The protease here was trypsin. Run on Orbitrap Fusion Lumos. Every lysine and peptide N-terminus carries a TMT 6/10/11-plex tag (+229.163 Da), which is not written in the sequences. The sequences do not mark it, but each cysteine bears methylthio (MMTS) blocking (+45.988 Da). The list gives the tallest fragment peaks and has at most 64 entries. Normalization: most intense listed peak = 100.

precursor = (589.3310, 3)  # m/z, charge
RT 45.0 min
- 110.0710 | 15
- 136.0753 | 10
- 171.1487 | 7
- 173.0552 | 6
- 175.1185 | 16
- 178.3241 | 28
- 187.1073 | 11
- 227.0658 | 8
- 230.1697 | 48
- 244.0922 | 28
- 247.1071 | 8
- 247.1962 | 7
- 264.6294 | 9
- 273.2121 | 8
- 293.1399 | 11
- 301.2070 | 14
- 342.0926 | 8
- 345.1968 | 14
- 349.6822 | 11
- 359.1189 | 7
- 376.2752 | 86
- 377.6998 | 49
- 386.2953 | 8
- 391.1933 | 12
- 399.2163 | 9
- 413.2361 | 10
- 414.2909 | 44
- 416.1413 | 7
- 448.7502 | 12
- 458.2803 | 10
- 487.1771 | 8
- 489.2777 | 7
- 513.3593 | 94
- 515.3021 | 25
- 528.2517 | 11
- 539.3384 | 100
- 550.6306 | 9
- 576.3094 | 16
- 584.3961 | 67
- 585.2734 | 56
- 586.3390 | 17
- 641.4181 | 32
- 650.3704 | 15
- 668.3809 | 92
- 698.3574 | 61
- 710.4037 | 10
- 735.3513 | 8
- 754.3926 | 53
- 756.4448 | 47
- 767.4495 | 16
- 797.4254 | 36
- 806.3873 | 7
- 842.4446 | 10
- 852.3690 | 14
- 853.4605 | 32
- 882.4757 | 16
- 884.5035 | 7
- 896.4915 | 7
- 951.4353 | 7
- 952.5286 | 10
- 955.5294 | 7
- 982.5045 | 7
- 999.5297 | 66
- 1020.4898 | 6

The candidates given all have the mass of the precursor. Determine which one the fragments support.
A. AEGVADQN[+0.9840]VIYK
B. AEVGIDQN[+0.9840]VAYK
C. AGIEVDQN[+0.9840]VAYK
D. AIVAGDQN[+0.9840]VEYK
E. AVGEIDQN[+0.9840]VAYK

D, peptide AIVAGDQN[+0.9840]VEYK. Compare the matched b and y ions: 4 for A, 5 for B, 4 for C, 13 for D and 5 for E.

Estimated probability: 0.99
Annotated peaks: y1 376.2752, y2 539.3384, y3 668.3809, y4 767.4495, y5 882.4757, b1 301.2070, b2 414.2909, b3 513.3593, b4 584.3961, b5 641.4181, b6 756.4448, b7 884.5035, b8 999.5297, y3-H2O 650.3704, b8-NH3 982.5045, a1 273.2121, a2 386.2953, internal GD 173.0552, internal DQ 244.0922, internal DQN[+0.9840] 359.1189, internal GDQN[+0.9840] 416.1413, imm. Y 136.0753, whole tag 230.1697